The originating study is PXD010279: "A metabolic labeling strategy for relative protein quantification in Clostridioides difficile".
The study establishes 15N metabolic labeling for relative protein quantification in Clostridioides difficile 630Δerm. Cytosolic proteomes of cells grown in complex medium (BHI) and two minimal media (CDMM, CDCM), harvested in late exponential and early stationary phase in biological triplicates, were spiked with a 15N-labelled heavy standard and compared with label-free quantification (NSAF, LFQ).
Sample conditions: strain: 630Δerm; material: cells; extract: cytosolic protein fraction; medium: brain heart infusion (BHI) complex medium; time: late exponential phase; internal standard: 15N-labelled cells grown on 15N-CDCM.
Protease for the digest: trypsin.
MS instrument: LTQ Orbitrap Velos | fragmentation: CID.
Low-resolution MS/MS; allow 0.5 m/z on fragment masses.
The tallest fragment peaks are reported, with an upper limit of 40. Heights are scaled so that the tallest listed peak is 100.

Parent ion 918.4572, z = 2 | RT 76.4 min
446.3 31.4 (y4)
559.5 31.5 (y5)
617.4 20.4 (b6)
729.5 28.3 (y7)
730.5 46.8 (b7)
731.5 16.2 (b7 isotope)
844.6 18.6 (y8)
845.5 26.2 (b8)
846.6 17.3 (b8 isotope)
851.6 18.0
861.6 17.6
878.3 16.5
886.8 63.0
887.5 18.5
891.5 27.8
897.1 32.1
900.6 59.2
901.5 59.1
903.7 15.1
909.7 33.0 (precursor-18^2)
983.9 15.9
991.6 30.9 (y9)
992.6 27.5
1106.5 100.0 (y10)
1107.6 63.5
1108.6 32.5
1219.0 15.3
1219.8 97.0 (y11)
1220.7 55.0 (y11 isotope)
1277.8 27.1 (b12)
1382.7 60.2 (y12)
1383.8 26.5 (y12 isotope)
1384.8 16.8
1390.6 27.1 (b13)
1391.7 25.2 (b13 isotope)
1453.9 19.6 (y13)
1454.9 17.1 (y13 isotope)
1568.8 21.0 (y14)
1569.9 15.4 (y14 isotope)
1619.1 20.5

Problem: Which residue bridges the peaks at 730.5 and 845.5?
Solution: The gap amounts to 115.0; the matching residue is aspartate (D) at residue mass 115.0.

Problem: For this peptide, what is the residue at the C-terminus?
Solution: Lysine, i.e. K.

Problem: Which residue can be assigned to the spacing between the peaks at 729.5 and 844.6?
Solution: Gap 115.1: aspartate (D), residue mass 115.0.

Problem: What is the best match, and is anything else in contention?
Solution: GPIDAYLDM(ox)DGIIDLAK (prob. 99%)

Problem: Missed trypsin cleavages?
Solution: It has none.